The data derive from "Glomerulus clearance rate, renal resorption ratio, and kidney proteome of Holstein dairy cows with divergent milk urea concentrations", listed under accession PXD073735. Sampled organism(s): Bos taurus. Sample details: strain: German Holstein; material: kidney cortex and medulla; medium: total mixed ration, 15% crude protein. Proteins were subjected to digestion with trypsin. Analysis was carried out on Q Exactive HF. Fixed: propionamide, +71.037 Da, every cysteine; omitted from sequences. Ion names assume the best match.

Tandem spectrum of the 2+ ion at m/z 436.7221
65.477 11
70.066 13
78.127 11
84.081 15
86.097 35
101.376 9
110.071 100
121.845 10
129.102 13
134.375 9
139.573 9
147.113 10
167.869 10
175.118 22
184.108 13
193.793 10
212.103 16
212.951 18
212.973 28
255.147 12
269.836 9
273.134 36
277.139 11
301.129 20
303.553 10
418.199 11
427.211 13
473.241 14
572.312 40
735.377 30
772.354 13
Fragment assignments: 175.118 y1 +R, 473.241 y4 +SNP, 572.312 y5 +V, 735.377 y6 +Y, 301.129 b2 +HY, 255.147 y2-NH3, 273.134 a2, 184.108 int(NP-CO), 212.103 int(NP), 70.066 imm. P, 110.071 imm. H
What it could be:
  HYVSNPR [fairly confident, 95%]
PTMs: none
Error: -0.5 ppm
Explained intensity: 55%
Bond coverage: 4 of 6
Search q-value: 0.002
Neutral mass: 871.430 Da